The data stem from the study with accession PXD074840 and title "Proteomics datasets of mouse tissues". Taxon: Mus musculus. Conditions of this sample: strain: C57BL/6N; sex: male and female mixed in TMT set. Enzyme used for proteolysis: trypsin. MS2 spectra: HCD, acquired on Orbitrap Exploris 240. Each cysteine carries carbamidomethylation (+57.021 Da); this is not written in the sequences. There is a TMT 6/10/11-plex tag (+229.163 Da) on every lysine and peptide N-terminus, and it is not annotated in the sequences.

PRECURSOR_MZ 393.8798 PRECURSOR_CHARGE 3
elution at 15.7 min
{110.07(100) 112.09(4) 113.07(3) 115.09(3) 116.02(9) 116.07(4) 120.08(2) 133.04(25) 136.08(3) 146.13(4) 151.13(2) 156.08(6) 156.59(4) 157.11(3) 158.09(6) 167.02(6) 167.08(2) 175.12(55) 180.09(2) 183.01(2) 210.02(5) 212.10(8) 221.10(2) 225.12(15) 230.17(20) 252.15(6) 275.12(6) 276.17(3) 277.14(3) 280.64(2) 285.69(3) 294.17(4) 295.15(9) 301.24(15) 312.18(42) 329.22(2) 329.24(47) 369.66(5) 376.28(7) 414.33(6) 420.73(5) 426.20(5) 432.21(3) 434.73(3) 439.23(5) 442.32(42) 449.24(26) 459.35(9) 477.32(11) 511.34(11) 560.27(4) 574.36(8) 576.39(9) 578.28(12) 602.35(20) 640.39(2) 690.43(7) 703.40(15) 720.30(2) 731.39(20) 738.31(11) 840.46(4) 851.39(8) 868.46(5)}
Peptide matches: {"VLCEHHR": "99%"}
Modified residues: only the fixed ones | Calculated monoisotopic mass: 1178.6182 Da | Bond coverage: 6 of 6 | From protein: Low-density lipoprotein receptor-related protein 2 (Lrp2, A2ARV4) | Position in protein: 3589-3595 | Precursor neutral mass: 1178.618 Da | Residues the ladder does not order: none
Explained peaks: {"immonium H": 110.07, "immonium R-NH3": 112.09, "immonium C(cam)": 133.04, "y2²⁺": 156.59, "y1-H2O": 157.11, "y1-NH3": 158.09, "y1": 175.12, "y3²⁺": 225.12, "tag ion": 230.17, "int(HH)": 275.12, "y4-H2O²⁺": 280.64, "y2-H2O": 294.17, "y2-NH3": 295.15, "a1": 301.24, "y2": 312.18, "b1": 329.24, "y5²⁺": 369.66, "a2": 414.33, "y6²⁺": 426.20, "y3-NH3": 432.21, "b5²⁺": 434.73, "b2": 442.32, "y3": 449.24, "y4-H2O": 560.27, "a3": 574.36, "y4": 578.28, "b3": 602.35, "a4": 703.40, "y5-H2O": 720.30, "b4": 731.39, "y5": 738.31, "a5": 840.46, "y6": 851.39, "b5": 868.46}